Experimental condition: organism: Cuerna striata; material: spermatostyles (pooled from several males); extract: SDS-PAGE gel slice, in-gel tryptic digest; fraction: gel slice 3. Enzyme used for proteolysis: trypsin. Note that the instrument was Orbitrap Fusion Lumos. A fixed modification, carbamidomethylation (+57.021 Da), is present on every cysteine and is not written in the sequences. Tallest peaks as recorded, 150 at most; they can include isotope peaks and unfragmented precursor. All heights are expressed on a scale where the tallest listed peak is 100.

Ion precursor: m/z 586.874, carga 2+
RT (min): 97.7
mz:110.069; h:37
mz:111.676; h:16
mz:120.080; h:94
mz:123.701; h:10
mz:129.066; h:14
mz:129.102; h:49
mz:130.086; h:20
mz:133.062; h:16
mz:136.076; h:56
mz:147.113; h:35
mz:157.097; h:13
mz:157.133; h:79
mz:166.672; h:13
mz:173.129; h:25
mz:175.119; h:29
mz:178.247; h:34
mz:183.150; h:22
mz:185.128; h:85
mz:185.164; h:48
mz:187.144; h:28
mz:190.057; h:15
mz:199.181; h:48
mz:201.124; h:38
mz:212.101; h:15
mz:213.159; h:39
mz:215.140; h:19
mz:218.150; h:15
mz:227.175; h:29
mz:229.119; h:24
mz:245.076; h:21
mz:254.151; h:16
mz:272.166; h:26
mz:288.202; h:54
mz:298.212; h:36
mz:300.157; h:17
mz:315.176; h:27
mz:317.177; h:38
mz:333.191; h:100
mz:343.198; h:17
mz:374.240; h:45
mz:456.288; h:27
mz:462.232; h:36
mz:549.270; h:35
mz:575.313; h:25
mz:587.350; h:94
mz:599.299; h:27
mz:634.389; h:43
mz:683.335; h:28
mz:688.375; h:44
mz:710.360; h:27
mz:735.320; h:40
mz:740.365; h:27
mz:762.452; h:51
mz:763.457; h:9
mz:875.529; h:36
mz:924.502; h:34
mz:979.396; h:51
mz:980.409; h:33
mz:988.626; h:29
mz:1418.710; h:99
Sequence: AIIIQFLGVAK
Certainty: confident, 99%
Formula: C57H97N13O13 | Backbone bonds with an ion: 7 of 10
What each peak is:
- 120.080: imm(F)
- 129.102: y1-H2O
- 130.086: y1-NH3
- 147.113: y1
- 157.133: a2
- 185.128: b2
- 201.124: y2-NH3
- 218.150: y2
- 298.212: b3
- 374.240: y4
- 634.389: y6
- 762.452: y7
- 763.457: y7 M+1
- 875.529: y8
- 988.626: y9